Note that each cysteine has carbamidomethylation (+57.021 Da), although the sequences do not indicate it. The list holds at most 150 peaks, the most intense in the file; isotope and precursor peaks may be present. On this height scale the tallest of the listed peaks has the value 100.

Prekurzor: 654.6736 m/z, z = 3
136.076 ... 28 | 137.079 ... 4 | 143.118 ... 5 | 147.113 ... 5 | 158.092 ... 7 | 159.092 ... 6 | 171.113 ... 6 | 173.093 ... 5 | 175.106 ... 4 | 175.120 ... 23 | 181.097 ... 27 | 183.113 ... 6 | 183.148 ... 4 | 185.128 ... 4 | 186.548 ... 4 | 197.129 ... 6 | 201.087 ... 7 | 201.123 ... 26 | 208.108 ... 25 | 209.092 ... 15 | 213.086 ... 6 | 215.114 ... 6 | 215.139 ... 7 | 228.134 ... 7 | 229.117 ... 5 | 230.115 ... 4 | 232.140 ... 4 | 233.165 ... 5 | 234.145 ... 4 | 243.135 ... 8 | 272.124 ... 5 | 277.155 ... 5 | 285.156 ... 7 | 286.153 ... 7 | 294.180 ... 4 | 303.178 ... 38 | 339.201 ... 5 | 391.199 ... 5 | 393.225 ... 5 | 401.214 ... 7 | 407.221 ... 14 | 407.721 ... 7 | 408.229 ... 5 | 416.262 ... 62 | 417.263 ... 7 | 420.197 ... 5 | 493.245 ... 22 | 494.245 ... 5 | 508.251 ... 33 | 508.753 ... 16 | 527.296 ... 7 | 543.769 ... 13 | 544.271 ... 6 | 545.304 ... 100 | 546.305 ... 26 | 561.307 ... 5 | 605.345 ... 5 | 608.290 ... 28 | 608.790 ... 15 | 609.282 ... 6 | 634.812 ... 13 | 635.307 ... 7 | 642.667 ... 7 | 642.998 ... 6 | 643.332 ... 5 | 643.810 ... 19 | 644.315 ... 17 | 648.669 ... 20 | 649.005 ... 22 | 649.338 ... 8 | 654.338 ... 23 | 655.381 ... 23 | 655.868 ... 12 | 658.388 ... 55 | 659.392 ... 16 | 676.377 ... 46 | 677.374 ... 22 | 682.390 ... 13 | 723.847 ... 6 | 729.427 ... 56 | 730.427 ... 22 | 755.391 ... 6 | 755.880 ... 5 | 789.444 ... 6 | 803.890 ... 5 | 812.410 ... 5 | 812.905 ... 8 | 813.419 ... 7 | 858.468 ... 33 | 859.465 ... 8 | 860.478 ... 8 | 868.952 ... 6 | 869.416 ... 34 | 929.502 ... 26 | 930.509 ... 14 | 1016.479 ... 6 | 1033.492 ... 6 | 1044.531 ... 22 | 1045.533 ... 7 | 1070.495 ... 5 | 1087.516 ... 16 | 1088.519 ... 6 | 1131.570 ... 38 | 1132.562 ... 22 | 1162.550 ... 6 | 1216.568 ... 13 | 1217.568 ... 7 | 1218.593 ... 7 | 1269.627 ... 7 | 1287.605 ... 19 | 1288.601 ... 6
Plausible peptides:
1. QPINGIAHSDAEAIEIAGR: 99%
Modifications: none; Chemical formula: C83H136N26O29; Intensity explained: 72%; Bonds covered: 15 of 18; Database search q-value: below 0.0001; Protein match: Carbamoyl phosphate synthase large chain (carB, A1B380); Residues: 708-726; Precursor neutral mass: 1960.999 Da
Ions assigned: 545.304 -> y5 | 416.262 -> y4 | 729.427 -> y7 | 658.388 -> y6 | 676.377 -> b7-H2O | 1131.570 -> y11 | 303.178 -> y3 | 858.468 -> y8 | 508.251 -> b10-H2O^2 | 608.290 -> b12-H2O^2 | 929.502 -> y9 | 546.305 -> y5 M+1 | 208.108 -> b2-H2O | 175.120 -> y1 | 649.005 -> prec-H2O^3 M+1 | 730.427 -> y7 M+1 | 1044.531 -> y10 | 493.245 -> b5-NH3 | 648.669 -> prec-H2O^3 | 1287.605 -> b13-NH3 | 643.810 -> b13-H2O^2 | 644.315 -> b13-H2O^2 M+1 | 659.392 -> y6 M+1 | 1087.516 -> b11-NH3 | 508.753 -> b10-H2O^2 M+1 | 209.092 -> b2-NH3 | 608.790 -> b12-H2O^2 M+1 | 407.221 -> b8-H2O^2 | 930.509 -> y9 M+1 | 1216.568 -> b12-NH3 | 634.812 -> y12^2 | 543.769 -> b11-H2O^2 | 812.905 -> y16^2 M+1 | 243.135 -> internal IE | 859.465 -> y8 M+1 | 649.338 -> prec-H2O^3 M+2 | 1045.533 -> y10 M+1 | 201.087 -> internal AE | 158.092 -> y1-NH3 | 527.296 -> y5-H2O | 286.153 -> y3-NH3 | 407.721 -> b8-H2O^2 M+1 | 215.139 -> internal IE-CO | 228.134 -> internal IN | 1217.568 -> b12-NH3 M+1 | 417.263 -> y4 M+1 | 285.156 -> internal ING | 755.391 -> y15^2 | 171.113 -> internal GI | 1016.479 -> b10-NH3 | 544.271 -> b11-H2O^2 M+1 | 868.952 -> y17^2 | 1088.519 -> b11-NH3 M+1 | 1288.601 -> b13-NH3 M+1 | 215.114 -> y2-NH3 | 272.124 -> internal AEA | 143.118 -> internal GI-CO | 173.093 -> internal AE-CO | 812.410 -> y16^2 | 605.345 -> b6-H2O | 494.245 -> b5-NH3 M+1 | 803.890 -> y16-NH3^2 | 339.201 -> b3 | 232.140 -> y2 | 185.128 -> internal IA

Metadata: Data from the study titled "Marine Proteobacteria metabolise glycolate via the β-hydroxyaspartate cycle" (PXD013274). Organism of origin: Paracoccus denitrificans PD1222. Sample conditions: strain: PD1222; material: cells; time: mid-exponential phase; extract: SDS lysate, tryptic peptides (SP3). enzyme=trypsin. Instrument of acquisition: Q Exactive.